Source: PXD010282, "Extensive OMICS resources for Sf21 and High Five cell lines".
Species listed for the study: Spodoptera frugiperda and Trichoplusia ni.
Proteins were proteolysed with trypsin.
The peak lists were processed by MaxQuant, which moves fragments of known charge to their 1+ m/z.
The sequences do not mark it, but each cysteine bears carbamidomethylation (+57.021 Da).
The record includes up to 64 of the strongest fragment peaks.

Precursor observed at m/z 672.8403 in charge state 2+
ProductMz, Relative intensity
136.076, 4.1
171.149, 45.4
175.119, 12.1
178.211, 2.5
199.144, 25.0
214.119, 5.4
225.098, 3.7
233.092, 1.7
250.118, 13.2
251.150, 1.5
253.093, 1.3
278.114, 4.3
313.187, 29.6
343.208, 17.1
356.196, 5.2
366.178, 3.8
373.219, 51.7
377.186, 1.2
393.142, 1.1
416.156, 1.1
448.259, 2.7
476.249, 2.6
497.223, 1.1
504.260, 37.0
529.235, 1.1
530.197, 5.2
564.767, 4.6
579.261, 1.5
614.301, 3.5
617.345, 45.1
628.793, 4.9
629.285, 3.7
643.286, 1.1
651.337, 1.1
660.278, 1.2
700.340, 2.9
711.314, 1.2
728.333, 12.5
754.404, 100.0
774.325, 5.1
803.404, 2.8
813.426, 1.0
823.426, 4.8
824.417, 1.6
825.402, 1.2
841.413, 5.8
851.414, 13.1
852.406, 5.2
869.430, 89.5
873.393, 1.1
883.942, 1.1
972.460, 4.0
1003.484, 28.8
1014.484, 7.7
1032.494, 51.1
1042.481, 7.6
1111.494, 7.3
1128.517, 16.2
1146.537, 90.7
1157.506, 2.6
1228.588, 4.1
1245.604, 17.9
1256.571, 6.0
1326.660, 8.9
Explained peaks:
- 175.119: y1 +R
- 373.219: y3 +PT
- 504.260: y4 +M
- 617.345: y5 +L
- 754.404: y6 +H
- 869.430: y7 +N(+0.98)
- 1032.494: y8 +Y
- 1146.537: y9 +N
- 1245.604: y10 +V
- 199.144: b2 +VV
- 313.187: b3 +N
- 476.249: b4 +Y
- 728.333: b6 +N(+0.98)H
- 841.413: b7 +L
- 972.460: b8 +M
- 356.196: y3-17
- 851.414: y7-18
- 852.406: y7-17
- 1014.484: y8-18
- 1128.517: y9-18
- 564.767: y9-18(2+)
- 1228.588: y10-17
- 614.301: y10-18(2+)
- 711.314: b6-17
- 171.149: a2
- 448.259: a4
- 700.340: a6
- 813.426: a7
- 214.119: internal VN
- 225.098: internal N(+0.98)H-28
- 250.118: internal NY-28
- 251.150: internal HL
- 253.093: internal N(+0.98)H
- 278.114: internal NY
- 366.178: internal N(+0.98)HL
- 393.142: internal NYN(+0.98)
- 416.156: internal YN(+0.98)H
- 530.197: internal NYN(+0.98)H
- 136.076: immonium Y
Match: VVNYN(+0.98)HLMPTR
Match confidence: almost certain
Alternative assignments: none
Molecular formula: C59H93N17O17S
Theoretical neutral mass: 1343.6656 Da
Mass error: +0.3 ppm
Observed mass: 1343.666 Da